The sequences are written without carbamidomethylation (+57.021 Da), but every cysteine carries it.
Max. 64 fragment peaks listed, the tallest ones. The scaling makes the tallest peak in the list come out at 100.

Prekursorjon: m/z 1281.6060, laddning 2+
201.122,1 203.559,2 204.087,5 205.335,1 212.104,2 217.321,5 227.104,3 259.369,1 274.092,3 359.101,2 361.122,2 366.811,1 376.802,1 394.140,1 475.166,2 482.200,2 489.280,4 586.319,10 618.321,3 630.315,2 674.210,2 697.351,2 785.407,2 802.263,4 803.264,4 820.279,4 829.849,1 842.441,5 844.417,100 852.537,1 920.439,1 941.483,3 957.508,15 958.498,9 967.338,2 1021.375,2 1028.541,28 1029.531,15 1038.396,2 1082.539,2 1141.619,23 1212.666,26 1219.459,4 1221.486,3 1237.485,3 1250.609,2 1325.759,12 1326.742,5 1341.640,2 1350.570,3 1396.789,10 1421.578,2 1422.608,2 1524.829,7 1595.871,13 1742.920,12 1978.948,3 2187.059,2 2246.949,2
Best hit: ESCAENEFAQALAIAIPEESLNR
Match confidence: confident
Could also be: none
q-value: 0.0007 | Protein match: MICOS complex subunit MIC60 (immt, Q6PFS4) | Taxon: Danio rerio | Neutral mass: 2561.197 Da | Order not shown by the fragments: E1-E7, P17-E18, S20-R23
Fragment annotation:
201.122,1 [internal-SL] 203.559,2 [?] 204.087,5 [?] 205.335,1 [?] 212.104,2 [?] 217.321,5 [?] 227.104,3 [internal-PE] 259.369,1 [?] 274.092,3 [?] 359.101,2 [b3-H2O] 361.122,2 [internal-CAE] 366.811,1 [?] 376.802,1 [?] 394.140,1 [?] 475.166,2 [?] 482.200,2 [?] 489.280,4 [y4] 586.319,10 [?] 618.321,3 [y5] 630.315,2 [?] 674.210,2 [b6-NH3] 697.351,2 [?] 785.407,2 [?] 802.263,4 [b7-H2O] 803.264,4 [b7-NH3] 820.279,4 [b7] 829.849,1 [?] 842.441,5 [?] 844.417,100 [y7] 852.537,1 [?] 920.439,1 [?] 941.483,3 [?] 957.508,15 [y8] 958.498,9 [?] 967.338,2 [b8] 1021.375,2 [b9-NH3] 1028.541,28 [y9] 1029.531,15 [?] 1038.396,2 [b9] 1082.539,2 [?] 1141.619,23 [y10] 1212.666,26 [y11] 1219.459,4 [b11-H2O] 1221.486,3 [?] 1237.485,3 [b11] 1250.609,2 [?] 1325.759,12 [y12] 1326.742,5 [?] 1341.640,2 [?] 1350.570,3 [b12] 1396.789,10 [y13] 1421.578,2 [b13] 1422.608,2 [?] 1524.829,7 [y14] 1595.871,13 [y15] 1742.920,12 [y16] 1978.948,3 [?] 2187.059,2 [?] 2246.949,2 [?]

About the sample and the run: Taxonomy: Danio rerio. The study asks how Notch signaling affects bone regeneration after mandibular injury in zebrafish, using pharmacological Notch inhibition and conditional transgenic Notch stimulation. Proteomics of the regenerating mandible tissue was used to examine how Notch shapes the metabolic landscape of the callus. Experimental condition: material: regenerating mandible tissue. Protease used: trypsin. Spectrometer: Q Exactive HF. These are deconvoluted peaks, so an ion of higher charge, the precursor included, can appear at its 1+ m/z.